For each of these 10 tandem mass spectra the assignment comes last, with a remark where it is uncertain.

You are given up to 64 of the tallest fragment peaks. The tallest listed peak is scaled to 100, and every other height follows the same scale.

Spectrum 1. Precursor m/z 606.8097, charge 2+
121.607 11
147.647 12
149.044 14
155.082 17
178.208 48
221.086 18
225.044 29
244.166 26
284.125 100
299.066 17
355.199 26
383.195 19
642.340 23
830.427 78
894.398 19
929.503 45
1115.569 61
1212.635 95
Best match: PGEVTSPTEAPK [99%]
Share of listed intensity explained: 60% | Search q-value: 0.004 | Source protein: Protein argonaute-2-like (LOC113497680, A0A7E5VYF7) | Residues whose order the peaks leave open: T5-S6, P7-A10, P11-K12
Peak labels: {"y2+": 244.17, "y6+": 642.34, "y8+": 830.43, "y9+": 929.50, "y11+": 1115.57, "b2+": 155.08, "b3+": 284.13, "b4+": 383.20, "a4+": 355.20}

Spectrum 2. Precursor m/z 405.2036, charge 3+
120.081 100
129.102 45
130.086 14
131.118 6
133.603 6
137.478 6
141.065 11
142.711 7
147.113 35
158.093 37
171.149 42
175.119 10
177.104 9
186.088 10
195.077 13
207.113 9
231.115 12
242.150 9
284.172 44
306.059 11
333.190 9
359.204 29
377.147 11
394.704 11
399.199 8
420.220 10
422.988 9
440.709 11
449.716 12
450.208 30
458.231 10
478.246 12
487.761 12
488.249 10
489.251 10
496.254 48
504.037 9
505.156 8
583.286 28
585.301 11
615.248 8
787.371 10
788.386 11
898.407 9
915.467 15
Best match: NALQGFSPN[Deamidated]HK [99%]
Share of listed intensity explained: 50% | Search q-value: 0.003 | Residues whose order the peaks leave open: N1-A2, L3-Q4, G5-F6
Peak labels: {"y1+": 147.11, "y2+": 284.17, "y3+": 399.20, "y4+": 496.25, "y5+": 583.29, "y7+": 787.37, "b2+": 186.09, "y1-H2O+": 129.10, "y1-NH3+": 130.09, "y8-NH3+": 898.41, "a2+": 158.09, "internal LQ": 242.15, "immonium F": 120.08}

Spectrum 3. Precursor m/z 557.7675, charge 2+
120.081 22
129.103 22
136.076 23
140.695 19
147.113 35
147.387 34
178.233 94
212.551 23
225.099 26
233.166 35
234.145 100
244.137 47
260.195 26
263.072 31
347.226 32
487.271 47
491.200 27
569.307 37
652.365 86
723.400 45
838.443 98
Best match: GAM[Oxidation]DASAFISK via the M+1 peak [99%]
Share of listed intensity explained: 52% | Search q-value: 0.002 | Source protein: TRPL translocation defect protein 14 isoform X1 (LOC113504543, A0A7E5WPJ6) | Residues whose order the peaks leave open: G1-M3, S6-F8
Peak labels: {"y1+": 147.11, "y2+": 234.15, "y3+": 347.23, "y6+": 652.37, "y7+": 723.40, "y8+": 838.44, "y1-H2O+": 129.10, "internal M[Oxidation]D": 263.07, "immonium F": 120.08}

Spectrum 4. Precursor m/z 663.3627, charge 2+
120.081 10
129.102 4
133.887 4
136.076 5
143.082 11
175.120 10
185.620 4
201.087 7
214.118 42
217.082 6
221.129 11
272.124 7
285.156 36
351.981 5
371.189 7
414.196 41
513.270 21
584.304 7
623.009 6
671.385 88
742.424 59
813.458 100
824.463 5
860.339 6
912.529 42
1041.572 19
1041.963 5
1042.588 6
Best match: [Carbamyl]-VAAEVAAPLSQAR [90%]
Share of listed intensity explained: 85% | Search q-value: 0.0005 | Residues whose order the peaks leave open: P8-A12
Peak labels: {"y1+": 175.12, "y6+": 671.39, "y7+": 742.42, "y8+": 813.46, "y9+": 912.53, "y10+": 1041.57, "b1+": 143.08, "b2+": 214.12, "b3+": 285.16, "b4+": 414.20, "b5+": 513.27, "b6+": 584.30, "internal AE": 201.09, "internal AAE": 272.12}

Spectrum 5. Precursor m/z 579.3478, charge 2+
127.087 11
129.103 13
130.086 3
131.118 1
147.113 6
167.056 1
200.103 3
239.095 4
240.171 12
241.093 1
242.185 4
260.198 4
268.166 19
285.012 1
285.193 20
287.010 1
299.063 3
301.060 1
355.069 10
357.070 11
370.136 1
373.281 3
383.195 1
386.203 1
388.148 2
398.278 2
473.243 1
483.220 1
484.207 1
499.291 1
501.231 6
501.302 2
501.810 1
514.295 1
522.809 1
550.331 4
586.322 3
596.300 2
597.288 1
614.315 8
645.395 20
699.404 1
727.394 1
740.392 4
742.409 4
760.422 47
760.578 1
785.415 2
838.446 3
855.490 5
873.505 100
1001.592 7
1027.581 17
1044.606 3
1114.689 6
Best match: [Carbamyl]-IKLDGSQLIK [75%]
Peak labels: {"y1+": 147.11, "y2+": 260.20, "y3+": 373.28, "y6+": 645.40, "y7+": 760.42, "y8+": 873.51, "y9+": 1001.59, "y9++": 501.30, "b2+": 285.19, "b3+": 398.28, "b7+": 785.42, "y1-NH3+": 130.09, "y2-H2O+": 242.19, "y7-H2O+": 742.41, "y8-H2O+": 855.49, "b2-NH3+": 268.17, "a1+": 129.10, "internal GSQL": 386.20, "internal DGSQ": 388.15}

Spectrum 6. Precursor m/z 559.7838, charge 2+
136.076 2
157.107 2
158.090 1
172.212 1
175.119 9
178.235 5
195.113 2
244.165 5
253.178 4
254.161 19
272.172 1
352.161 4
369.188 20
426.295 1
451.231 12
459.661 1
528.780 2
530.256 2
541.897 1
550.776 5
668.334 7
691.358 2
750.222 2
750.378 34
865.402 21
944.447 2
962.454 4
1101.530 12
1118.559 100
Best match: RPN[Deamidated]ALDFER [99%]
Share of listed intensity explained: 85% | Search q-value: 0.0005 | Source protein: NPC intracellular cholesterol transporter 1 isoform X1 (LOC113497190, A0A7E5VWB4) | Residues whose order the peaks leave open: A4-D6, F7-E8
Peak labels: {"y1+": 175.12, "y3+": 451.23, "y6+": 750.38, "y7+": 865.40, "y8+": 962.45, "b2+": 254.16, "b3+": 369.19, "b6+": 668.33, "b8+": 944.45, "y1-H2O+": 157.11, "y1-NH3+": 158.09, "b3-NH3+": 352.16, "prec-H2O++": 550.78, "prec+": 1118.56}

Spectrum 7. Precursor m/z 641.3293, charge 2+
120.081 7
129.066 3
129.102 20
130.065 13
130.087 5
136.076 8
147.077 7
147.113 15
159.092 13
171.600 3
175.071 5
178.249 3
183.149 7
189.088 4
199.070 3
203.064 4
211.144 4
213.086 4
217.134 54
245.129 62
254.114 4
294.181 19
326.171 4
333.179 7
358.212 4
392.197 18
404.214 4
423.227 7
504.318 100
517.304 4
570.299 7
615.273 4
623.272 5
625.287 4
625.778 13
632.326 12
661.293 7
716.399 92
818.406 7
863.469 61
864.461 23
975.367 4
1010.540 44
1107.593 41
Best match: SSPFFPDPLFK [99%]
Share of listed intensity explained: 81% | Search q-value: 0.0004 | Cleavage: one end was not made by the enzyme | Residues whose order the peaks leave open: P6-D7, P8-L9
Peak labels: {"y1+": 147.11, "y2+": 294.18, "y4+": 504.32, "y6+": 716.40, "y7+": 863.47, "y8+": 1010.54, "y9+": 1107.59, "b2+": 175.07, "y1-H2O+": 129.10, "y1-NH3+": 130.09, "y7-H2O++": 423.23, "b3-H2O+": 254.11, "a2+": 147.08, "prec-H2O++": 632.33, "internal PL-CO": 183.15, "internal PL": 211.14, "internal PD": 213.09, "internal PF-CO": 217.13, "internal PF": 245.13, "internal DPL": 326.17, "internal PLF": 358.21, "internal PFF": 392.20, "immonium F": 120.08}

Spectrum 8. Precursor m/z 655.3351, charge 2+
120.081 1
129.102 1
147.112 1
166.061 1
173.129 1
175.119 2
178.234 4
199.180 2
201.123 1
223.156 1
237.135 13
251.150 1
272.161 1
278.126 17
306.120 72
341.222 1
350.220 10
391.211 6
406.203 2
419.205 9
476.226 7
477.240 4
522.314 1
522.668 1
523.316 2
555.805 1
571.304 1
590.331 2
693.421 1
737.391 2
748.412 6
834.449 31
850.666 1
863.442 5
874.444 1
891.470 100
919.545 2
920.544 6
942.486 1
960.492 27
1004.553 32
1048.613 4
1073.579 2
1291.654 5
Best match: AN[Ammonia-loss]HIGPFLASGSR [75%]
Peak labels: {"y1+": 175.12, "y4+": 406.20, "y5+": 477.24, "y6+": 590.33, "y7+": 737.39, "y8+": 834.45, "y9+": 891.47, "y10+": 1004.55, "y11++": 571.30, "b3+": 306.12, "b4+": 419.21, "b5+": 476.23, "y9-NH3+": 874.44, "a3+": 278.13, "a4+": 391.21, "internal HI-CO": 223.16, "internal HI": 251.15, "internal LAS": 272.16, "immonium F": 120.08}

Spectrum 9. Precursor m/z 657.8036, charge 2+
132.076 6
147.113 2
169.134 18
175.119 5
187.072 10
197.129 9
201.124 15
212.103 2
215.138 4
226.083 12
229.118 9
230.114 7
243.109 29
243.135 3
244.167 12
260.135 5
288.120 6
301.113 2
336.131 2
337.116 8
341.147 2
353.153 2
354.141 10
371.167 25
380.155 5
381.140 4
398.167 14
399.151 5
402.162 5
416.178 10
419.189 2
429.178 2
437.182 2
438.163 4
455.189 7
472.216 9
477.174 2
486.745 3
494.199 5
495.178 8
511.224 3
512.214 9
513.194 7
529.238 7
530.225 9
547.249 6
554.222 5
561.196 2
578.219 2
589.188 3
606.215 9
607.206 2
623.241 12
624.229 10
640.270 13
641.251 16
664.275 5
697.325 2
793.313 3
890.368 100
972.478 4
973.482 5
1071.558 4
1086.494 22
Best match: EVPVPEMNEDR [99%]
Share of listed intensity explained: 30% | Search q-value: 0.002 | Source protein: La protein homolog (LOC113506909, A0A7E5WXI8) | Cleavage: one end was not made by the enzyme | Residues whose order the peaks leave open: E1-V2, P3-V4, M7-N8, E9-D10
Peak labels: {"y1+": 175.12, "y3+": 419.19, "y5+": 664.28, "y6+": 793.31, "y7+": 890.37, "y9+": 1086.49, "b2+": 229.12, "y3-NH3+": 402.16, "a2+": 201.12}

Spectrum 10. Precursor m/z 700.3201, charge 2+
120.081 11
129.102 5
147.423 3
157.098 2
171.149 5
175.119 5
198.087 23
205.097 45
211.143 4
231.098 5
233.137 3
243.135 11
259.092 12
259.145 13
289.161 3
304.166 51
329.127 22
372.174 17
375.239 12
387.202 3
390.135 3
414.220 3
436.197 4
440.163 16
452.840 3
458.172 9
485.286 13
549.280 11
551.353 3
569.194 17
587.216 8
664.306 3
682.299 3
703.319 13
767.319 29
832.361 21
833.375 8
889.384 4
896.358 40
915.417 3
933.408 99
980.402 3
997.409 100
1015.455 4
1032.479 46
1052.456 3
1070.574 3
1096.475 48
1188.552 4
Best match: FGVVTECDIM[Oxidation]NR [99%]
Share of listed intensity explained: 71% | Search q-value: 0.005 | Residues whose order the peaks leave open: F1-G2
Peak labels: {"y1+": 175.12, "y2+": 289.16, "y3+": 436.20, "y4+": 549.28, "y5+": 664.31, "y6+": 767.32, "y7+": 896.36, "y8+": 997.41, "y9+": 1096.48, "b2+": 205.10, "b3+": 304.17, "y4-CH4SO+": 485.29, "y6-CH4SO+": 703.32, "y7-CH4SO+": 832.36, "y8-CH4SO+": 933.41, "y9-CH4SO+": 1032.48, "internal GV-CO": 129.10, "internal GV": 157.10, "internal TE": 231.10, "immonium F": 120.08}

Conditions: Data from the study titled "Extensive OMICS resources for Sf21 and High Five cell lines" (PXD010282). The study covers Spodoptera frugiperda and Trichoplusia ni. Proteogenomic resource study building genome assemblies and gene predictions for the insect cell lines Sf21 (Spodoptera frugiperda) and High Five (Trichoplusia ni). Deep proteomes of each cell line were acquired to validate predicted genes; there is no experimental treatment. The sample was digested using trypsin. Peaks come from MaxQuant's processed lists, in which most multiply charged fragments are given as 1+.